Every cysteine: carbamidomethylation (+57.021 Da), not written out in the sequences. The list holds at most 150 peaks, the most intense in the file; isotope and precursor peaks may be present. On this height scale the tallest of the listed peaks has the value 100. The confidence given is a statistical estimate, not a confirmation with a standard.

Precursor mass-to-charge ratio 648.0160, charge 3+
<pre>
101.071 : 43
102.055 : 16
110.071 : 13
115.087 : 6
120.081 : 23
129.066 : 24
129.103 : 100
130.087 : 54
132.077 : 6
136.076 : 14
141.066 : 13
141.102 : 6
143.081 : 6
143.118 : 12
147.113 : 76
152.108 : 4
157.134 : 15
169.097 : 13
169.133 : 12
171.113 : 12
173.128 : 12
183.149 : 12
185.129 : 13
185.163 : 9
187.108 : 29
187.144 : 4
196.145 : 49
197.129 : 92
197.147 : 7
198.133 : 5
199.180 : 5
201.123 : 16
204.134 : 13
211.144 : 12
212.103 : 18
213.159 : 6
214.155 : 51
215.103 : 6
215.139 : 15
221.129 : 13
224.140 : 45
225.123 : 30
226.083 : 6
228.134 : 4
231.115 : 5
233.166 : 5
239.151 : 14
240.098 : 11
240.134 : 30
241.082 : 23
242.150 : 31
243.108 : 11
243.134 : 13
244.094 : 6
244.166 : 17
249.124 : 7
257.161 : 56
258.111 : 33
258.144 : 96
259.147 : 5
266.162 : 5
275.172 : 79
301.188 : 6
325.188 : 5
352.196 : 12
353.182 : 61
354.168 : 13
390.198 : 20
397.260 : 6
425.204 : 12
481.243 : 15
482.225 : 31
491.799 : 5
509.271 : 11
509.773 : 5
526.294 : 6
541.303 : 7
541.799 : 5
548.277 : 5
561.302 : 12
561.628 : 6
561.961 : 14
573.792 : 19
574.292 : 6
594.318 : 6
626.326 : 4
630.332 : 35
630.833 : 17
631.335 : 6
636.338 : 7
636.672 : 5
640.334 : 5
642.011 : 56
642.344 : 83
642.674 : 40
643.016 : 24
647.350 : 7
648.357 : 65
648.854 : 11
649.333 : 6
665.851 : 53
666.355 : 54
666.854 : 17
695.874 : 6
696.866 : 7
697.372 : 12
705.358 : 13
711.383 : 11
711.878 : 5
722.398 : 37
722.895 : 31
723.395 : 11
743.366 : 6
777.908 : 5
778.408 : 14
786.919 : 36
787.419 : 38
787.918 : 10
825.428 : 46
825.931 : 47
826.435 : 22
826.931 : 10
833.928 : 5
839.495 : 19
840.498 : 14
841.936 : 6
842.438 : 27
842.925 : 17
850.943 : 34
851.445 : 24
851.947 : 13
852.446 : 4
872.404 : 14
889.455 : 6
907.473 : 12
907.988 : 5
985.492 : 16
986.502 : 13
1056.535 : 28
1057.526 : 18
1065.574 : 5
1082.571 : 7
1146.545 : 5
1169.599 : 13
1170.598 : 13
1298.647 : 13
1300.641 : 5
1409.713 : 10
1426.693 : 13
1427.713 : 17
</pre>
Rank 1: QLQELALEERQTIDQK
Confidence: 0.99
PTMs: none; Molecular formula: C82H140N24O30; Intensity explained: 62%; From protein: Peptide chain release factor 1, mitochondrial (MTRF1, O75570); Protein's organism: Homo sapiens; Observed mass: 1941.026 Da; Stretches of unproven order: Q1-L2, E9-I13
Matched peaks:
129.103	y1-H2O
258.144	y2-NH3
197.129	int TI-H2O
642.344	precursor-NH3+++
275.172	y2
147.113	y1
353.182	b3-NH3
642.011	precursor-H2O+++
257.161	y2-H2O
130.087	y1-NH3
666.355	y11++ M+1
665.851	y11++
214.155	a2
825.931	b14-H2O++ M+1
825.428	b14-H2O++
224.140	b2-H2O
101.071	a1
642.674	precursor-NH3+++ M+1
787.419	y13++ M+1
722.398	y12++
786.919	y13++
630.332	y10++
850.943	y14++
242.150	b2
482.225	b4-NH3
722.895	y12++ M+1
225.123	b2-NH3
842.438	y14-NH3++
851.445	y14++ M+1
826.435	b14-H2O++ M+2
390.198	y3
573.792	y9++
630.833	y10++ M+1
666.854	y11++ M+2
102.055	immonium E
481.243	b4-H2O
215.139	int TI
157.134	int LA-CO
778.408	y13-NH3++
243.134	int EL
851.947	y14++ M+2
185.129	int LA
352.196	b3-H2O
723.395	y12++ M+2
509.271	y8++
826.931	b14-H2O++ M+3
787.918	y13++ M+2
889.455	b15-H2O++
631.335	y10++ M+2
574.292	y9++ M+1
244.094	int DQ
841.936	y14-H2O++
594.318	b5-H2O
198.133	int TI-H2O M+1
777.908	y13-H2O++
509.773	y8++ M+1
259.147	y2-NH3 M+1
187.144	int TI-CO
852.446	y14++ M+3

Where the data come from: The material is from Homo sapiens. Sample conditions: method: Q Exactive, LC-MS/MS. Digestion of the proteins employed trypsin. Fragmentation | HCD.